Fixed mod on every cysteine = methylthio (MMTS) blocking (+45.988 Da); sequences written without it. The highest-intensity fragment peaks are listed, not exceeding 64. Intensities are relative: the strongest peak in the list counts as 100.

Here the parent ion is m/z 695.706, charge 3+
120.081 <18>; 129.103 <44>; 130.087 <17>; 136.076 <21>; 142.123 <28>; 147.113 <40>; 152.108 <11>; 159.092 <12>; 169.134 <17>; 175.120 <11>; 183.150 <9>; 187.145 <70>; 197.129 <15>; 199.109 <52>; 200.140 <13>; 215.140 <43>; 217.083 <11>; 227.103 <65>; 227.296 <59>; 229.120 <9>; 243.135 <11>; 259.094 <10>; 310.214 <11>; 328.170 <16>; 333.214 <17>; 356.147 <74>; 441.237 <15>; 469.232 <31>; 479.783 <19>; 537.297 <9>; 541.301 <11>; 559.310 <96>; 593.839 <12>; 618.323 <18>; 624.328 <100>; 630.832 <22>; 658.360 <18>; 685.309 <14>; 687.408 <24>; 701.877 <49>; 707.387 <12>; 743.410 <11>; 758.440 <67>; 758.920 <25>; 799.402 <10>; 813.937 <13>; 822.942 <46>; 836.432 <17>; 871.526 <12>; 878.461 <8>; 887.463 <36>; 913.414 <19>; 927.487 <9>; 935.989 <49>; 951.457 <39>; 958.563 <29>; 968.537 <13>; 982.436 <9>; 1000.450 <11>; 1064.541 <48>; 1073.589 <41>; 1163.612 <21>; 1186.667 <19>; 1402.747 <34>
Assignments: y1 = 147.113, y3 = 333.214, y5 = 559.310, y6 = 687.408, y7 = 758.440, y8 = 871.526, y9 = 958.563, y9++ = 479.783, y10 = 1073.589, y10++ = 537.297, y11 = 1186.667, y11++ = 593.839, y12++ = 658.360, y13 = 1402.747, y13++ = 701.877, y15++ = 822.942, y16++ = 887.463, y17++ = 935.989, y17+++ = 624.328, b2 = 215.140, b4 = 441.237, y1-H2O = 129.103, y1-NH3 = 130.087, y5-H2O = 541.301, y15-H2O++ = 813.937, y16-H2O++ = 878.461, b2-H2O = 197.129, a2 = 187.145, int TP = 199.109, int AK = 200.140, int SE = 217.083, int PE = 227.103, int LD = 229.120, int EI = 243.135, int EE = 259.094, int PEE = 356.147, int PEEI = 469.232, int PEEISE = 685.309
Ranked matches: {"LTPEEISELDSLAKPESVK": 0.99}
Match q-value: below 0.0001
Observed mass: 2084.096 Da
Stretches of unproven order: L1-T2, E5-I6, P15-E16, S17-V18

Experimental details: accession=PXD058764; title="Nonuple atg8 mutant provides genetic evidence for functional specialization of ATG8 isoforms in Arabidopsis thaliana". In terms of species, the sample is from Arabidopsis thaliana. Experimental condition: strain: Col-0; material: seedlings, 7-day-old; extract: streptavidin pull-down of biotinylated proteins, on-bead trypsin digest. Enzymatic digestion was performed using trypsin. Instrument used: Orbitrap Exploris 480. Fragmentation used: HCD.